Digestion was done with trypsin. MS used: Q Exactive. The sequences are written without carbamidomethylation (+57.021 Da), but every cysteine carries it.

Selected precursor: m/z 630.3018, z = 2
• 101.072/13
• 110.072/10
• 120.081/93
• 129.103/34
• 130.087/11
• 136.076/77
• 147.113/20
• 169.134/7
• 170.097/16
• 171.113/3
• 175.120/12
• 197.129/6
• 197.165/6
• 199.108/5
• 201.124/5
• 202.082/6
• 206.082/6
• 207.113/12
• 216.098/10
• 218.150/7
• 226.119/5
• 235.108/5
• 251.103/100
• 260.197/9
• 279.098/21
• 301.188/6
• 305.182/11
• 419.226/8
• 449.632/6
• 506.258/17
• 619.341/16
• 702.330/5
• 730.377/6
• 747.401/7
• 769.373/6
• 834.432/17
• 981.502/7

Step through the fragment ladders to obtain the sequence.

Precursor: m/z 630.3018; charge: 2+; neutral mass: 1258.589 Da.

The y-ion series, read from the C-terminus, with a start of 19.018 (water plus a proton):
y1 147.113: +128.095 = K
y2 218.150: +71.037 = A
y3 305.182: +87.032 = S
y4 419.226: +114.044 = N
y5 506.258: +87.032 = S
y6 619.341: +113.083 = L/I
y7 747.401: +128.060 = Q
y8 834.432: +87.031 = S
y9 981.502: +147.070 = F
Mass difference, last y ion to MH+: 278.09 = a gap (could be D + Y, or F + M, or M + M(+15.99), in either order)

What the steps support is [gap 278.09]FSQLSNSAK; they leave the rest open. I and L are not distinguished.

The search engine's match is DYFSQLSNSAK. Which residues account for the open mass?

278.09 Da is DY, whose residues add up to 278.090.
Peptide mass: 1258.583 Da (calculated).

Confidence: very strong
What each peak is:
ion	m/z
Q immonium	101.072
F immonium	120.081
y_1-H2O	129.103
y_1-NH3	130.087
Y immonium	136.076
y_1	147.113
y_2-NH3	201.124
int SN	202.082
int FS-CO	207.113
int SQ	216.098
y_2	218.150
int FS	235.108
a_2	251.103
b_2	279.098
y_3	305.182
y_4	419.226
y_5	506.258
y_6	619.341
y_7-NH3	730.377
y_7	747.401
y_8	834.432
y_9	981.502